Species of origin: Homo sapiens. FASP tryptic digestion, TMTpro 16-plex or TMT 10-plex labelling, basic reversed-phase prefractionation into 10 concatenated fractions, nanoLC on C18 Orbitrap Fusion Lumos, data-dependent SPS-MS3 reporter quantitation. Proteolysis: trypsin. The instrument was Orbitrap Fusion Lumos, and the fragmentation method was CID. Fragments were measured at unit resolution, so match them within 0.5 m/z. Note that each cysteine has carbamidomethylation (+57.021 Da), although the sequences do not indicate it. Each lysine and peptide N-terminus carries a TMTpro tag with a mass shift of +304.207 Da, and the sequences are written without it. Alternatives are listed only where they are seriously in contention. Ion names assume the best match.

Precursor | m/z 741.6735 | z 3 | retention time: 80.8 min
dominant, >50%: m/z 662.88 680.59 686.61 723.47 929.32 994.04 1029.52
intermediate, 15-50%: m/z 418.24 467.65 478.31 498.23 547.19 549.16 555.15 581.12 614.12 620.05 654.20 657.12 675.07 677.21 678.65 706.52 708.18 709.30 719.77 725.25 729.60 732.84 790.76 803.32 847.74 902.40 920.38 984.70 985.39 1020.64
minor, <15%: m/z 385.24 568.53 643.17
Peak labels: 643.17 is y_5 | 418.24 is b_1 | 549.16 is b_2 | 620.05 is b_3 | 677.21 is b_4 | 568.53 is b_8 2+ | 654.20 is b_10 2+ | 790.76 is b_12 2+ | 847.74 is b_13 2+ | 929.32 is b_14 2+ | 994.04 is b_15 2+ | 1029.52 is b_16 2+ | 725.25 is b_11-H2O 2+ | 920.38 is b_14-H2O 2+
Sequence: LMAGQEDSNGCINYEAF, probability 90%
PTMs: only the fixed ones | Formula: C88[13C]7H144N22[15N]2O33S2 | Intensity explained: 34% | Bond coverage: 11 of 16 | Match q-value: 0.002 | Neutral mass: 2221.999 Da | Termini: one end was not made by the enzyme | Residues the ladder does not order: Q5-S8, N9-G10, C11-I12